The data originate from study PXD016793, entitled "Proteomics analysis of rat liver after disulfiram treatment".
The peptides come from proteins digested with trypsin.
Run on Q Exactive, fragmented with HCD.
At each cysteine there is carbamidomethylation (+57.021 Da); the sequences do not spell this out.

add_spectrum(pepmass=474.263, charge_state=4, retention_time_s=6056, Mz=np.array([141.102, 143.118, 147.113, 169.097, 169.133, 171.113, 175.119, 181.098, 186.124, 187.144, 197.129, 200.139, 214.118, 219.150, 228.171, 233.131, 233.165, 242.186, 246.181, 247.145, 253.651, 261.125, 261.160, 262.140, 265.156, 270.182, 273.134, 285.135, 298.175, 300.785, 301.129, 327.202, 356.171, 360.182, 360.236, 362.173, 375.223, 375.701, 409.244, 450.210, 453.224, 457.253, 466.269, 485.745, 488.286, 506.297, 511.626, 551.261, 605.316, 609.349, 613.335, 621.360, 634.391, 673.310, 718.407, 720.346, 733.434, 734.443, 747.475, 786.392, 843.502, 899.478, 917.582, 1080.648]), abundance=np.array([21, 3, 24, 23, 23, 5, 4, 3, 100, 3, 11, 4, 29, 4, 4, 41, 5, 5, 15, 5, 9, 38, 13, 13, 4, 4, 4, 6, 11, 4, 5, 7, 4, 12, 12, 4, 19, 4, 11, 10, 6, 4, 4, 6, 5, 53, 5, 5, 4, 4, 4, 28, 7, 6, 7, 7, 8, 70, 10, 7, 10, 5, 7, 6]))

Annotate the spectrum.
* 147.113 = y1 +K
* 246.181 = y2 +V
* 409.244 = y3 +Y
* 506.297 = y4 +P
* 253.651 = y4^2
* 634.391 = y5 +K
* 747.475 = y6 +L
* 917.582 = y8 +GI
* 1080.648 = y9 +Y
* 609.349 = y10^2 +H
* 718.407 = y12^2 +AF
* 511.626 = y13^3 +P
* 261.125 = b2 +M(ox)L
* 362.173 = b3 +T
* 228.171 = y2-H2O
* 488.286 = y4-H2O
* 197.129 = b2-CH4SO
* 298.175 = b3-CH4SO
* 466.269 = b5-CH4SO
* 613.335 = b6-CH4SO
* 233.131 = a2
* 356.171 = internal AFH
* 453.224 = internal PAFH
* 673.310 = internal PAFHYG

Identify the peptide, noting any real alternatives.
M(ox)LTPAFHYGILKPYVK
Certainty: 99%

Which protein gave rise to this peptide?
Cytochrome P450 4A14 (Cyp4a14, P20817), residues 142 to 157; the same sequence is also encoded elsewhere (other genes: 1).